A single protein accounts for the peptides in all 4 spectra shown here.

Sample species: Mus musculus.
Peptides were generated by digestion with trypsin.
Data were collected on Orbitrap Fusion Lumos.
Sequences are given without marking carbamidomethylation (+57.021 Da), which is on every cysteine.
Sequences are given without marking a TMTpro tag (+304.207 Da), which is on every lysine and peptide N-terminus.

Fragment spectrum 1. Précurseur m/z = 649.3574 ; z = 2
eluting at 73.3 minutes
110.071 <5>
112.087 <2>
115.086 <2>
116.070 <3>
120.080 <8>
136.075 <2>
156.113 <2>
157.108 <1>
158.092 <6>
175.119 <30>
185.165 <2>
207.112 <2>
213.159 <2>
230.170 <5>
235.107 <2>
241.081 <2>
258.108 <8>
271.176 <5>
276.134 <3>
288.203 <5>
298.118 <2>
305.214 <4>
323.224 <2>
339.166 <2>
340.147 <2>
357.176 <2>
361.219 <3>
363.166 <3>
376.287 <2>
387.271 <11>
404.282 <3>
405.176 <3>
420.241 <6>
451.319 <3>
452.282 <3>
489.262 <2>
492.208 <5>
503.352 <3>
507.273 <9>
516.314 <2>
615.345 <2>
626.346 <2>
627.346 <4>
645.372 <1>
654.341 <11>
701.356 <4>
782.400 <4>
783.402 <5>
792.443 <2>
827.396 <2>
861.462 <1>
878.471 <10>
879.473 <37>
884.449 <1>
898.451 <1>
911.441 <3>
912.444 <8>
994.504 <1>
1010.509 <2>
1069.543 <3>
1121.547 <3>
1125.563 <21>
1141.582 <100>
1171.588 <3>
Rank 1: DSFQEVLR
Reliability: confident, 99%
Could also be: n/a
Matched peaks:
- 112.087: R-NH3 immonium
- 120.080: F immonium
- 157.108: y1-H2O
- 158.092: y1-NH3
- 175.119: y1
- 271.176: y2-NH3
- 288.203: y2
- 305.214: cleaved tag
- 339.166: int(QEV-H2O)
- 357.176: int(QEV)
- 363.166: int(SFQ)
- 387.271: y3
- 405.176: int(FQE)
- 420.241: b1
- 489.262: b2-H2O
- 492.208: int(SFQE)
- 507.273: b2
- 516.314: y4
- 626.346: a3
- 627.346: y5-NH3
- 654.341: b3
- 782.400: b4
- 878.471: y7
- 911.441: b5
- 1010.509: b6

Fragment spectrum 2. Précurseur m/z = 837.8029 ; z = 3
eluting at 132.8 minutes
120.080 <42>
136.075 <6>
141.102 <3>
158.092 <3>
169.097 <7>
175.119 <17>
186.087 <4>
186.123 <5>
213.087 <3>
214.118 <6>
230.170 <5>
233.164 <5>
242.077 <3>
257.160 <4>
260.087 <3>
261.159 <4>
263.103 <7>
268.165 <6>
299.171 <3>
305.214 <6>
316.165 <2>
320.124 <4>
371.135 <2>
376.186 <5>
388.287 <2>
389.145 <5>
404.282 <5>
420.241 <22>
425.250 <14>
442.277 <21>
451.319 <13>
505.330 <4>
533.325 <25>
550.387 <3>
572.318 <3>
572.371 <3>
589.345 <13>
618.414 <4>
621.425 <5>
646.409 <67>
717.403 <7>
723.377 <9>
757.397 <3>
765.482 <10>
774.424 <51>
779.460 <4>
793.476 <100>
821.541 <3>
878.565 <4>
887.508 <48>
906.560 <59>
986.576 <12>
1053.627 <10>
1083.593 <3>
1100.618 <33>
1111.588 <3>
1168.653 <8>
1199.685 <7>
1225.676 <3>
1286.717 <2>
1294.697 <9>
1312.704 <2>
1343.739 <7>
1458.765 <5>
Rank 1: DILFLFDGSVNVLGQFPAVR
Reliability: confident, 99%
Could also be: n/a
Matched peaks:
- 120.080: F immonium
- 141.102: int(PA-CO)
- 158.092: y1-NH3
- 169.097: int(PA)
- 175.119: y1
- 186.087: int(GQ)
- 186.123: int(VN-CO)
- 214.118: int(VN)
- 233.164: int(LF-CO)
- 242.077: int(DGS-H2O)
- 257.160: y2-NH3
- 260.087: int(DGS)
- 261.159: int(LF)
- 263.103: int(FD)
- 268.165: int(PAV)
- 299.171: int(LGQ)
- 305.214: cleaved tag
- 316.165: int(FPA)
- 320.124: int(FDG)
- 376.186: int(LFD)
- 420.241: b1
- 425.250: y4-NH3
- 442.277: y4
- 505.330: a2
- 533.325: b2
- 572.318: y5-NH3
- 589.345: y5
- 618.414: a3
- 646.409: b3
- 717.403: y6
- 757.397: y7-NH3
- 765.482: a4
- 774.424: y7
- 793.476: b4
- 878.565: a5
- 887.508: y8
- 906.560: b5
- 986.576: y9
- 1053.627: b6
- 1083.593: y10-NH3
- 1100.618: y10
- 1168.653: b7
- 1199.685: y11
- 1225.676: b8
- 1286.717: y12
- 1294.697: b9-H2O
- 1312.704: b9
- 1343.739: y13
- 1458.765: y14

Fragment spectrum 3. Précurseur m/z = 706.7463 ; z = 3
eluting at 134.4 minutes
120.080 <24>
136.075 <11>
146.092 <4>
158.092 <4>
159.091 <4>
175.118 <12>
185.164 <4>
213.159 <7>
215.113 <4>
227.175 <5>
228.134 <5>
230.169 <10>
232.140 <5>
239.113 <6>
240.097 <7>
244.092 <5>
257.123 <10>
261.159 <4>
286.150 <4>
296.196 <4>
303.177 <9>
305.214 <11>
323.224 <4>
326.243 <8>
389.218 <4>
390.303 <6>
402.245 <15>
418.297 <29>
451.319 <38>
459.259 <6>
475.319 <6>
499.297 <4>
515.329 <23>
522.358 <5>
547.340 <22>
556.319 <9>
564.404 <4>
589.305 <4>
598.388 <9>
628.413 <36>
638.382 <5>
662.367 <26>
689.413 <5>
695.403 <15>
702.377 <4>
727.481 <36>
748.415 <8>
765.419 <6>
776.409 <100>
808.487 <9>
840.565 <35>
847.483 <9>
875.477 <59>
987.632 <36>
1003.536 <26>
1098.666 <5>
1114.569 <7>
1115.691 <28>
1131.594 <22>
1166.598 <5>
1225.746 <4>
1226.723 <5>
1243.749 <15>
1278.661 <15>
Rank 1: IEDNVQQFLVLLVAGR
Reliability: confident, 99%
Could also be: n/a
Matched peaks:
- 120.080: F immonium
- 158.092: y1-NH3
- 175.118: y1
- 185.164: int(LV-CO)
- 213.159: int(LV)
- 215.113: y2-NH3
- 227.175: int(LL)
- 228.134: int(VQ)
- 232.140: y2
- 257.123: int(QQ)
- 261.159: int(FL)
- 286.150: y3-NH3
- 303.177: y3
- 305.214: cleaved tag
- 326.243: int(LVL)
- 389.218: int(QFL)
- 390.303: a1
- 402.245: y4
- 418.297: b1
- 515.329: y5
- 547.340: b2
- 628.413: y6
- 662.367: b3
- 727.481: y7
- 748.415: a4
- 776.409: b4
- 840.565: y8
- 847.483: a5
- 875.477: b5
- 987.632: y9
- 1003.536: b6
- 1098.666: y10-NH3
- 1114.569: b7-NH3
- 1115.691: y10
- 1131.594: b7
- 1226.723: y11-NH3
- 1243.749: y11
- 1278.661: b8

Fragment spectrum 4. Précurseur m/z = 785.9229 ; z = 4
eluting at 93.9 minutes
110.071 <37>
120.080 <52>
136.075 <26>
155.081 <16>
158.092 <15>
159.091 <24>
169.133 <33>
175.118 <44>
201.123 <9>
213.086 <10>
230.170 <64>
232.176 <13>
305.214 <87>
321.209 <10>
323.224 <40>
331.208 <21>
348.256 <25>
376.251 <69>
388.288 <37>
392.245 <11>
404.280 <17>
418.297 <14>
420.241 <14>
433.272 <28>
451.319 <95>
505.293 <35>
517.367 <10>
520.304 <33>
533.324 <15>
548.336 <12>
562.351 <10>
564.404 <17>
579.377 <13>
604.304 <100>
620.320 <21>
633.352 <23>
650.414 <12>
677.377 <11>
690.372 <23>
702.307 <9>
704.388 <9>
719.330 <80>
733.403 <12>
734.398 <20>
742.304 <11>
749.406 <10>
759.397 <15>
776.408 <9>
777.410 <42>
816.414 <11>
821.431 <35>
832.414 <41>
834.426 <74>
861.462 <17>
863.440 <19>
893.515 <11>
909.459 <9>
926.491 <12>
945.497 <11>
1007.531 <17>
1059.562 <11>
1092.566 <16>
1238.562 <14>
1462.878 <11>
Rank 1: AEQGSGPVSGEKDVVFLIDGSEGVR
Reliability: confident, 99%
Could also be: n/a
Matched peaks:
- 120.080: F immonium
- 155.081: int(GP)
- 158.092: y1-NH3
- 175.118: y1
- 305.214: cleaved tag
- 331.208: y3
- 348.256: a1
- 376.251: b1
- 505.293: b2
- 548.336: int(KD)
- 562.351: int(EK)
- 604.304: y6
- 633.352: b3
- 677.377: int(EKD)
- 690.372: b4
- 702.307: y7-NH3
- 719.330: y7
- 734.398: int(GEKD)
- 749.406: a5
- 759.397: b5-H2O
- 777.410: b5
- 816.414: b6-H2O
- 832.414: y8
- 834.426: b6
- 945.497: y9
- 1092.566: y10

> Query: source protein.
Collagen alpha-3(VI) chain (Col6a3, E9PWQ3).